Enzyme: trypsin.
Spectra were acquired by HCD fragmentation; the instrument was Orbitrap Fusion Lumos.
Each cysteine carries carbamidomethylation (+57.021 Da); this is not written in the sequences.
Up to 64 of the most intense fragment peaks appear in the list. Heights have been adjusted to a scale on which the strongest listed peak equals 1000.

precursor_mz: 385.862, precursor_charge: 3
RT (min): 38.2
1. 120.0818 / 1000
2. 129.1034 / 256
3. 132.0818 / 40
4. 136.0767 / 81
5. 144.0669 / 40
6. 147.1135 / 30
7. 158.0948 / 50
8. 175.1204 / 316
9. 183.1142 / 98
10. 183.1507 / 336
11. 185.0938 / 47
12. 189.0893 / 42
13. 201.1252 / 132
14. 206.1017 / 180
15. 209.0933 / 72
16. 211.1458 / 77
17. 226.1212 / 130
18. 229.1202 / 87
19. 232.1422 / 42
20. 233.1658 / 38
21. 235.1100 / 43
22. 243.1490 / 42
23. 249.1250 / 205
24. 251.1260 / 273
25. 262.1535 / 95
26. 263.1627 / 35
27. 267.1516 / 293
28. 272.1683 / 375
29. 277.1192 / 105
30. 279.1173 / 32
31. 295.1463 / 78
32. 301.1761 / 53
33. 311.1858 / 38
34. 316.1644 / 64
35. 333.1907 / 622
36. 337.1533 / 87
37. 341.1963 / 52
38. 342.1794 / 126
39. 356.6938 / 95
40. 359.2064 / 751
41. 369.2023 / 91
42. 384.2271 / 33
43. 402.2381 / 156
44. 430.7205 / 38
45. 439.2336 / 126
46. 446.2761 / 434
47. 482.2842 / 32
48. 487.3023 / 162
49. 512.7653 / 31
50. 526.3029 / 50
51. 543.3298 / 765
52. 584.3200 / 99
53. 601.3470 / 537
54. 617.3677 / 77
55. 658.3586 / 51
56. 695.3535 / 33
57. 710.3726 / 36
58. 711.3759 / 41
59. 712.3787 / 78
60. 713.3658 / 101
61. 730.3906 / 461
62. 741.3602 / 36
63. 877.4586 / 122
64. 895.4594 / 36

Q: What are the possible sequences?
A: MFFENKPSR (prob. 0.99)

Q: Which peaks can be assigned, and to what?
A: 120.0818 = imm F | 158.0948 = y1-NH3 | 175.1204 = y1 | 185.0938 = int(PS) | 243.1490 = int(NK) | 249.1250 = int(FE-CO) | 251.1260 = a2 | 262.1535 = y2 | 267.1516 = int(FF-CO) | 277.1192 = int(FE) | 279.1173 = b2 | 295.1463 = int(FF) | 301.1761 = y5^2+ | 341.1963 = y3-H2O | 342.1794 = y3-NH3 | 356.6938 = y6-H2O^2+ | 359.2064 = y3 | 430.7205 = y7-NH3^2+ | 439.2336 = y7^2+ | 487.3023 = y4 | 512.7653 = y8^2+ | 584.3200 = y5-NH3 | 601.3470 = y5 | 712.3787 = y6-H2O | 713.3658 = y6-NH3 | 730.3906 = y6 | 877.4586 = y7

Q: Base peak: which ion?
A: Assignment for m/z 120.0818: imm F, i.e. the immonium ion of phenylalanine.

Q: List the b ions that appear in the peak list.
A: b2.